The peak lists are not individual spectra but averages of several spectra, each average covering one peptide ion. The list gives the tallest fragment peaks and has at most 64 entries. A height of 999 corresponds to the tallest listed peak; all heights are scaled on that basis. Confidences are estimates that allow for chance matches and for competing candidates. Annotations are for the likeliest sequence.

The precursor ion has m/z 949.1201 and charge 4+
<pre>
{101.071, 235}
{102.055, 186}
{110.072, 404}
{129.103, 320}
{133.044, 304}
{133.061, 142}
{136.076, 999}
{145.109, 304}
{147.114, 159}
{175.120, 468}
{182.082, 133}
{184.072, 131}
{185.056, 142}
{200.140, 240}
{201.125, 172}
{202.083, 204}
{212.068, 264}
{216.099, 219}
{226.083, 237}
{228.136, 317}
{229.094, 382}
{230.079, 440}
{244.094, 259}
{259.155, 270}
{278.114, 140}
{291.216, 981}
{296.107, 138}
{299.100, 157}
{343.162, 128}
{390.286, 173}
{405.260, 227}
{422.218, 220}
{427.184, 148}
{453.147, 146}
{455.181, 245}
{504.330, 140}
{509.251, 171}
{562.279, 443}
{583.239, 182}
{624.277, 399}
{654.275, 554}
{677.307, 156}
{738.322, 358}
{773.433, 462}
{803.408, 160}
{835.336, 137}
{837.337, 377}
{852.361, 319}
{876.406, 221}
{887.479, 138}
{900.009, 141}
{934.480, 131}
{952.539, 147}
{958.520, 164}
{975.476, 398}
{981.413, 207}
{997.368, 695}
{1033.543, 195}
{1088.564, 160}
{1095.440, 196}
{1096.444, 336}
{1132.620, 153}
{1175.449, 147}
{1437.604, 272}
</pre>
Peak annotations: 102.055: immonium E | 110.072: immonium H | 133.044: immonium C(cam) | 136.076: immonium Y | 145.109: cleaved tag | 175.120: y1 | 229.094: internal GGN | 259.155: b1 | 422.218: b2 | 453.147: internal C(cam)YE | 509.251: b3 | 562.279: y4 | 624.277: b4 | 677.307: y5 | 738.322: b5 | 835.336: b6-17 | 837.337: y6 | 852.361: b6 | 981.413: b7 | 997.368: y7 | 1095.440: b8 | 1096.444: y8 | 1175.449: y18^2 | 1437.604: y12
First choice: (itraq4)-NYSDNNENDSFC(cam)YEC(cam)YHGGNLVC(cam)C(cam)DNC(cam)IR
Chance of being right: 0.99
Mods: an iTRAQ 4-plex tag on the N-terminus, carbamidomethylation on C12, carbamidomethylation on C15, carbamidomethylation on C23, carbamidomethylation on C24 and carbamidomethylation on C27
Elemental formula: C150[13C]3H221N46[15N]O57S5
Intensity explained: 46%

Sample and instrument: The sample was obtained from Plasmodium falciparum. MS/MS fragmentation: HCD.